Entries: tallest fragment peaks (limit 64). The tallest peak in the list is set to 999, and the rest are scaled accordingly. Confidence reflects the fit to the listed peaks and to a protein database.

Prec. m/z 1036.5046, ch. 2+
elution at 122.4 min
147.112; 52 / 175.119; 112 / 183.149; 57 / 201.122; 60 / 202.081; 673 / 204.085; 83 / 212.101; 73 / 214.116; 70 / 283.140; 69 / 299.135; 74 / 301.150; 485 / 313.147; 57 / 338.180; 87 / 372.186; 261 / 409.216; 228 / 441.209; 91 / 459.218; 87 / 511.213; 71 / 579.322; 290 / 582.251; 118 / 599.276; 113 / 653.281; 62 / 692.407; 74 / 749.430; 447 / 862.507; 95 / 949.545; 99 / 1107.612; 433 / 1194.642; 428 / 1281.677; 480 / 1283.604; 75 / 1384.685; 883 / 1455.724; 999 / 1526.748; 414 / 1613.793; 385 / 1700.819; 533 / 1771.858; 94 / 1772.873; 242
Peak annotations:
175.119	y1
338.180	y2
409.216	y3
579.322	y5
692.407	y6
749.430	y7
862.507	y8
949.545	y9
1107.612	y11
1194.642	y12
1281.677	y13
1384.685	y14
1455.724	y15
1526.748	y16
1613.793	y17
1700.819	y18
1771.858	y19
202.081	b2
301.150	b3
372.186	b4
459.218	b5
283.140	b3-H2O
441.209	b5-H2O
599.276	b7-H2O
201.122	internal SL
214.116	internal NV
Assignment: SNVASSAACSSASSLGLGLAYR 0.99
Modified residues: none
Monoisotopic mass: 2071.0004 Da
Mass error: -2.8 ppm
Matched intensity: 89%
Bond coverage: 18 of 21
Source protein: Vimentin (INA, F7DY27)
Location: 46-67
Organism: Macaca mulatta
Observed mass: 2070.995 Da
Order taken from the database: S1-N2, A12-S13, G18-L19

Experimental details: The study's record names Macaca mulatta and Rattus norvegicus. The sample: material: dorsolateral prefrontal cortex; time: 28.6 years of age; age group: aged; extract: heat-stable fraction, total lysate (unenriched). Enzymatic digestion was performed using trypsin. The data come from Q Exactive.